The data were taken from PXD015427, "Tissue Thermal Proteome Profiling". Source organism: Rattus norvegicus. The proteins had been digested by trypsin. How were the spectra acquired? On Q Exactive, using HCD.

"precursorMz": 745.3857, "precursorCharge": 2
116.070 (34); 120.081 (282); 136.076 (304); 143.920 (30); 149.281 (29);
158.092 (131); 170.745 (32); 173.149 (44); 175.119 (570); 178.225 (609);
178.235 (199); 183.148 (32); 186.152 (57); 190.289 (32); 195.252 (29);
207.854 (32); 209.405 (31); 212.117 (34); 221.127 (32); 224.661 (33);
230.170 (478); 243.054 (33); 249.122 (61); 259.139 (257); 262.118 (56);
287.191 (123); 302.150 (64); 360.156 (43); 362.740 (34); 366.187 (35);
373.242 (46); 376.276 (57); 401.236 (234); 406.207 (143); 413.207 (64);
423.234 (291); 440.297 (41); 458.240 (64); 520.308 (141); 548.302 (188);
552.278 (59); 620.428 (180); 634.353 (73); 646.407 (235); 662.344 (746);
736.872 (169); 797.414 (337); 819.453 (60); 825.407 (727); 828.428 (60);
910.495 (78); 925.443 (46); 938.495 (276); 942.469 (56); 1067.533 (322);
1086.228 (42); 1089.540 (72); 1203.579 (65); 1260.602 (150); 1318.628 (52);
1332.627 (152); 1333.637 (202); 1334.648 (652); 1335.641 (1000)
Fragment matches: 175.12 [y1 +R]; 423.23 [y3 +FT]; 552.28 [y4 +E]; 828.43 [y6 +YI]; 942.47 [y7 +N]; 1089.54 [y8 +F]; 1203.58 [y9 +N]; 287.19 [b1 +[+229.1629]-G]; 401.24 [b2 +N]; 548.30 [b3 +F]; 662.34 [b4 +N]; 825.41 [b5 +Y]; 938.50 [b6 +I]; 1067.53 [b7 +E]; 158.09 [y1-NH3]; 259.14 [y2-NH3]; 406.21 [y3-NH3]; 925.44 [y7-NH3]; 373.24 [a2]; 520.31 [a3]; 634.35 [a4]; 797.41 [a5]; 910.50 [a6]; 736.87 [prec-NH3^2]; 221.13 [int FT-CO]; 249.12 [int FT]; 262.12 [int NF]; 120.08 [Imm-F]; 136.08 [Imm-Y]; 230.17 [intact tag]
Top candidate: [+229.1629]-GNFNYIEFTR (0.99)
Calculated mass: 1488.7564 Da | Error: +0.3 ppm | Matched intensity: 59% | Order not shown by the fragments: F8-T9